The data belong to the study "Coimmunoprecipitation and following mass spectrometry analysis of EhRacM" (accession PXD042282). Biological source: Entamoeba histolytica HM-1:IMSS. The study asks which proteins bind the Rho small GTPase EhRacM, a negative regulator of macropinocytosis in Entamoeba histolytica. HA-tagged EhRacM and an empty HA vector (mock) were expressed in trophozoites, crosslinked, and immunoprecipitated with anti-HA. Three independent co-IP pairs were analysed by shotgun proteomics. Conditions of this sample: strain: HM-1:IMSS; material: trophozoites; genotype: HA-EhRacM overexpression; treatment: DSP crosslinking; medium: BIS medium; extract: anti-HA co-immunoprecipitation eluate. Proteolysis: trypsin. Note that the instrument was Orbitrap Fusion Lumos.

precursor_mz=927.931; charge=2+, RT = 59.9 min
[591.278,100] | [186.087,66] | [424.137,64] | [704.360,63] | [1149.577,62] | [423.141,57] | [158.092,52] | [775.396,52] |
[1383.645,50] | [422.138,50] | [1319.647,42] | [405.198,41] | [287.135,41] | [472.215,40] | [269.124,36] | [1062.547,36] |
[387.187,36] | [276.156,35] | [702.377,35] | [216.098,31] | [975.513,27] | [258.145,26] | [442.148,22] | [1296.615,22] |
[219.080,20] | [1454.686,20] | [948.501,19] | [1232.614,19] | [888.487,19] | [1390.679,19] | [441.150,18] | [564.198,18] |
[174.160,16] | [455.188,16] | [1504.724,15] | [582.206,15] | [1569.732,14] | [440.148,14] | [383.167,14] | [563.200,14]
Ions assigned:
m/z 276.156: y2 +EK
m/z 405.198: y3 +E
m/z 591.278: y4 +W
m/z 704.360: y5 +L
m/z 775.396: y6 +A
m/z 888.487: y7 +L
m/z 975.513: y8 +S
m/z 1062.547: y9 +S
m/z 1149.577: y10 +S
m/z 1296.615: y11 +M(+15.99)
m/z 1383.645: y12 +S
m/z 1454.686: y13 +A
m/z 186.087: b2 +NA
m/z 287.135: b3 +T
m/z 472.215: b5 +NA
m/z 258.145: y2-H2O
m/z 387.187: y3-H2O
m/z 1232.614: y11-CH4SO
m/z 1319.647: y12-CH4SO
m/z 1390.679: y13-CH4SO
m/z 1504.724: y14-CH4SO
m/z 269.124: b3-H2O
m/z 383.167: b4-H2O
m/z 455.188: b5-NH3
m/z 158.092: a2
m/z 216.098: int(TN)
Leading candidate: NATNASM(+15.99)SSSLALWEEK 0.99
Mods: oxidation on M7; Molecular formula: C77H123N21O30S; Calculated mass: 1853.8465 Da; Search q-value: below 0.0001; Protein: Tetraspanin family protein (EHI_022890, C4LUK2); Residues: 113-129; Neutral mass: 1853.847 Da; Residues whose order the peaks leave open: N1-A2, E16-K17